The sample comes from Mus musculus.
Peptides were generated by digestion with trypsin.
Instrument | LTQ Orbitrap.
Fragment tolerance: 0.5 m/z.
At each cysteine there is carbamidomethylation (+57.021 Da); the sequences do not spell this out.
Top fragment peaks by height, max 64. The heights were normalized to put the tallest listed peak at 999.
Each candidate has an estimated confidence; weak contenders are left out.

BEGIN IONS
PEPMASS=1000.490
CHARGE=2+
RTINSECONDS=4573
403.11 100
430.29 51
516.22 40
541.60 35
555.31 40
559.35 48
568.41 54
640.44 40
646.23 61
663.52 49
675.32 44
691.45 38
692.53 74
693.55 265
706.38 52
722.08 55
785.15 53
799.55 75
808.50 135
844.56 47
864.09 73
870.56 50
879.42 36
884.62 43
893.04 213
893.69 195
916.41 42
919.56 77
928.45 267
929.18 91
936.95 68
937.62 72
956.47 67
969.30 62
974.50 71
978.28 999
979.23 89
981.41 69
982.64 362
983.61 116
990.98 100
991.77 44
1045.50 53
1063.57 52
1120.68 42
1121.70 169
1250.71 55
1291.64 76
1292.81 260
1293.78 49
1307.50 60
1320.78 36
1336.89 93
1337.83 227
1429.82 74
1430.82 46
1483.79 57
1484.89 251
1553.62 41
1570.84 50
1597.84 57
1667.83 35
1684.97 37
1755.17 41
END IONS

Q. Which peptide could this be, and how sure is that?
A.
* CLELFSELAEDK[+6.0201]ENYK[+6.0201] - 0.99

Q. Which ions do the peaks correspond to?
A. {"y(3)": 430.29, "y(4)": 559.35, "y(5)": 693.55, "y(6)": 808.50, "y(7)": 937.62, "y(9)": 1121.70, "y(10)": 1250.71, "y(11)": 1337.83, "y(12)": 1484.89, "y(13)(2+)": 799.55, "y(14)(2+)": 864.09, "b(3)": 403.11, "b(5)": 663.52, "b(7)": 879.42, "b(9)": 1063.57, "b(13)": 1570.84, "b(14)": 1684.97, "y(7)-H2O": 919.56, "y(11)-NH3": 1320.78, "b(8)-H2O": 974.50, "b(14)-NH3": 1667.83}

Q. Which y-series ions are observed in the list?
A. y3, y4, y5, y6, y7, y9, y10, y11, y12, y13 and y14.